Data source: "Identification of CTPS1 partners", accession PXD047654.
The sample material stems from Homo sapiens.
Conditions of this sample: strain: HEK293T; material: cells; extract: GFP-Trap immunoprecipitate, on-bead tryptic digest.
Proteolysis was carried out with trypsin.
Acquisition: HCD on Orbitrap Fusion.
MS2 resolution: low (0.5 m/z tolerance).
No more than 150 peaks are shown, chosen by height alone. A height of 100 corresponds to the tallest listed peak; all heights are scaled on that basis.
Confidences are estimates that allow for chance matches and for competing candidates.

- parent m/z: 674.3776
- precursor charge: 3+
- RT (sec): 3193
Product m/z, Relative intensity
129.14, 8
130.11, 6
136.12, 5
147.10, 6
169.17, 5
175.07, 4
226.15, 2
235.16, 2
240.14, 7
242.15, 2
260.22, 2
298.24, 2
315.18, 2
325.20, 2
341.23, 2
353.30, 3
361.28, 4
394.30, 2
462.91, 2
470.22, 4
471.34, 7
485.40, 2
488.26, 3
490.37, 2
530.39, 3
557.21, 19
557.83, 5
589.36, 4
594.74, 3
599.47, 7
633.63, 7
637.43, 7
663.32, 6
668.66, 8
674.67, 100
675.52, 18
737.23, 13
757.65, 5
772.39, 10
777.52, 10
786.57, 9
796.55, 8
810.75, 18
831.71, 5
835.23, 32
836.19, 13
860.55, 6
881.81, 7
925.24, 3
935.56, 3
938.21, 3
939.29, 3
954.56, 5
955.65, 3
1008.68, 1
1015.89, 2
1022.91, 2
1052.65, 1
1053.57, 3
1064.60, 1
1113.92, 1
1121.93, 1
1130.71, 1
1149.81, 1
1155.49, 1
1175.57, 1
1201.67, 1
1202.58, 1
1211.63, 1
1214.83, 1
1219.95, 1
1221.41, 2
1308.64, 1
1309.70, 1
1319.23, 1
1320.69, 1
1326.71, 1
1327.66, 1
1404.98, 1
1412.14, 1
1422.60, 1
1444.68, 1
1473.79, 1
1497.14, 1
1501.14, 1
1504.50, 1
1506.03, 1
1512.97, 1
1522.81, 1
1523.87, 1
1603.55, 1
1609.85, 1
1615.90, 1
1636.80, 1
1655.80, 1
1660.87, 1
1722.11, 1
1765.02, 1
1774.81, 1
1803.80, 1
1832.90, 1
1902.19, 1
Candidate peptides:
- [-17.0265]-QQLPVFKHRDSIVETLK 0.99
Mods: cyclisation to pyroglutamate on the N-terminus | Calculated monoisotopic mass: 2020.1106 Da | Precursor error: +0.2 ppm | Bond coverage: 12 of 16 | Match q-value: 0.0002 | Protein: ATP-dependent RNA helicase DHX29 (DHX29, Q7Z478) | Species: Homo sapiens | Neutral mass: 2020.111 Da
Explained peaks: 129.14 y1-H2O, 147.10 y1, 240.14 b2, 242.15 y2-H2O, 260.22 y2, 325.20 a3, 353.30 b3, 361.28 y3, 490.37 y4, 557.21 y14+++, 589.36 y5, 594.74 y15+++, 599.47 y10++, 637.43 y16+++, 663.32 y11++, 668.66 prec-H2O+++, 737.23 y12++, 757.65 b13-H2O++, 772.39 y7-NH3, 777.52 y13-H2O++, 786.57 y13++, 796.55 a7, 835.23 y14++, 881.81 b15++, 938.21 b16++, 1660.87 b14